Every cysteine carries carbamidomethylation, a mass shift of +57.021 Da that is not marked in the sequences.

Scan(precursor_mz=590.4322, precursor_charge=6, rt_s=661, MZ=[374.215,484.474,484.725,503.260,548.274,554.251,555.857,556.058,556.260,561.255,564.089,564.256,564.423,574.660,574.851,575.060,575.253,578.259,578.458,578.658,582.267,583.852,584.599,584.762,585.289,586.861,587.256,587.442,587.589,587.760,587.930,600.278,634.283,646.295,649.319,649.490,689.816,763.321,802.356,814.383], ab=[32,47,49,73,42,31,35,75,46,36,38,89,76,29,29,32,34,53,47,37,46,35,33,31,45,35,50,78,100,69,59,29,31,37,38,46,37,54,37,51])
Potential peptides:
#1 ASHGHSADSSRQSGTHHTESSSHGQAVSSHEQAR | 60%
#2 anything else | 40%
Observed mass: 3536.550 Da
Fragment annotation:
| m/z | ion |
|---|---|
| 564.256 | y32^6+i |
| 564.423 | y32^6+2i |
| 503.260 | y4 |
| 763.321 | b8 |
| 814.383 | y7 |
| 585.289 | y11^2 |
| 564.089 | y32^6 |
| 802.356 | b16^2 |
| 374.215 | y3 |

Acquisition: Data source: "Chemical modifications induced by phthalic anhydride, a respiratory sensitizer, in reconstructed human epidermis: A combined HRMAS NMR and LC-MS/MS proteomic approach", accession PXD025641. Taxon: Homo sapiens. The study examines how the respiratory sensitizer phthalic anhydride chemically modifies proteins in a reconstructed human epidermis model. Epidermis samples topically exposed to 13C-labelled phthalic anhydride were analysed by shotgun proteomics to find haptenated residues, alongside a control sample. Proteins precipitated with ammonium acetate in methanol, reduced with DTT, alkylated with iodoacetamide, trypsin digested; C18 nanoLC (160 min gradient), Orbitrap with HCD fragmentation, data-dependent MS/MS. Sample conditions: material: reconstructed human epidermis. The digestion used trypsin. Spectra from Q Exactive HF.